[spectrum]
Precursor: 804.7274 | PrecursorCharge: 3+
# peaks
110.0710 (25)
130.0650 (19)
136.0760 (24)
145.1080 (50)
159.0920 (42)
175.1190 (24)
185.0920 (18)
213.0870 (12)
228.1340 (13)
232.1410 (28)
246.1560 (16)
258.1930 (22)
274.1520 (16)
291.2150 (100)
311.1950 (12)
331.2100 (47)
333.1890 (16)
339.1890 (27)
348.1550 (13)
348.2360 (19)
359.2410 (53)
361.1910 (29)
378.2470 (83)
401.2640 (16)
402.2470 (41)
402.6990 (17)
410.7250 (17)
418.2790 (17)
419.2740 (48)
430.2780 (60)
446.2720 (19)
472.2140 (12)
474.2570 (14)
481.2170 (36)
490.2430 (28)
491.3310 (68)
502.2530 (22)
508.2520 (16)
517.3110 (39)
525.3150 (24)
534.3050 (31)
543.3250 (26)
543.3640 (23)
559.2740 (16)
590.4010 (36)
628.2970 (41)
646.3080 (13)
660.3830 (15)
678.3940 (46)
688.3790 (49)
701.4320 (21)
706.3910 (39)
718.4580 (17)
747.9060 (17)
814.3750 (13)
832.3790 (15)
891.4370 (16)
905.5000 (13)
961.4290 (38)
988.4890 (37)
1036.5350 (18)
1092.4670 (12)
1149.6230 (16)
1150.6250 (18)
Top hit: [+144.1021]-GHYGSWEMTTGDEVQVLSK[+144.1021]
Match probability: 99%
Modifications: an iTRAQ 4-plex tag on the N-terminus and an iTRAQ 4-plex tag on K19
Molecular formula: C100[13C]6H162N26[15N]2O34S
Precursor mass error: -2.8 ppm
Explained intensity: 41%
Neutral mass: 2411.160 Da
Order not shown by the fragments: G1-H2, T9-V14
Matched peaks:
291.22  y1
378.25  y2
491.33  y3
590.40  y4
718.46  y5
339.19  b2
502.25  b3
559.27  b4
646.31  b5
832.38  b6
961.43  b7
481.22  b7++
1092.47  b8
701.43  y5-NH3
628.30  b5-H2O
814.38  b6-H2O
472.21  b7-H2O++
311.20  a2
474.26  a3
110.07  immonium H
136.08  immonium Y
159.09  immonium W
145.11  tag ion

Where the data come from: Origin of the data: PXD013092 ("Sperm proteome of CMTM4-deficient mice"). Derived from Mus musculus. Proteins were cut into peptides with trypsin. The instrument in this experiment was Q Exactive.